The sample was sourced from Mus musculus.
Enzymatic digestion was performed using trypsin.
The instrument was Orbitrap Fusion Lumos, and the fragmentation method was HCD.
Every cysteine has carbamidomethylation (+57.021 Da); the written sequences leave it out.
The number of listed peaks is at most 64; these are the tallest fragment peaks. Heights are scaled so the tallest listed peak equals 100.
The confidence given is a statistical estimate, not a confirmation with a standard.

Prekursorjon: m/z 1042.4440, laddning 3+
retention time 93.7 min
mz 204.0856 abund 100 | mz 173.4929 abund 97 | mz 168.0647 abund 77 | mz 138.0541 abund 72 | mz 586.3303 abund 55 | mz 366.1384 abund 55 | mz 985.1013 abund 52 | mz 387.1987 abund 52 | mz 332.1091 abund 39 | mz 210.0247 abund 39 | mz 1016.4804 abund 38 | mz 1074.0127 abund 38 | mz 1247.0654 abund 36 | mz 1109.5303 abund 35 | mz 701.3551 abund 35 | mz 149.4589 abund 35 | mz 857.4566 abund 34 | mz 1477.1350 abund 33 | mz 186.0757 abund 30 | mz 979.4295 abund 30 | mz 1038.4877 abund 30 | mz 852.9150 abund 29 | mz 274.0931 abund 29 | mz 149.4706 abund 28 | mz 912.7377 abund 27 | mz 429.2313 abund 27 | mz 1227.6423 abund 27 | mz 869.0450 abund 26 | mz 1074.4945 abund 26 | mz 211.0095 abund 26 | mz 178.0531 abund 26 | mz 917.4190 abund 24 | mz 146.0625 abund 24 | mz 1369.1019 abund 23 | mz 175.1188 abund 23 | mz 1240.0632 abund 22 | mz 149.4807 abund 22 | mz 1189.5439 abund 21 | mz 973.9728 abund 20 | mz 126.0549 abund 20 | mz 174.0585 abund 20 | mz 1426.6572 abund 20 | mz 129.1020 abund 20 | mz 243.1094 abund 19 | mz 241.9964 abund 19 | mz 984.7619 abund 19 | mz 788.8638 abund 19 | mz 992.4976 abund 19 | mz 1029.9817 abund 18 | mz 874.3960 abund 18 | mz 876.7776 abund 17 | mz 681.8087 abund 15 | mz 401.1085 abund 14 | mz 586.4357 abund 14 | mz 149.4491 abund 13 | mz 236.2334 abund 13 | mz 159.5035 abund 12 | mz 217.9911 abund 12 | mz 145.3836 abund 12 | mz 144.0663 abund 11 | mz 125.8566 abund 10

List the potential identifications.
[+42.0106]-MTDDQDCAAELEKVDSSSEDGVDAKPDR (99%)

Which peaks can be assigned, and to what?
586.3303 y5
985.1013 y27^3 iso1
387.1987 y3
332.1091 internal TDD
1074.0127 y20^2
1247.0654 y23^2
1109.5303 y21^2
701.3551 y6
857.4566 y8
1038.4877 y19^2
852.9150 y16^2
912.7377 y25^3
429.2313 y8^2
917.4190 y17^2
146.0625 a1
175.1188 y1
1189.5439 y22^2
973.9728 y18^2
174.0585 b1
984.7619 y27^3
788.8638 y15^2
1029.9817 y19-NH3^2
681.8087 y13^2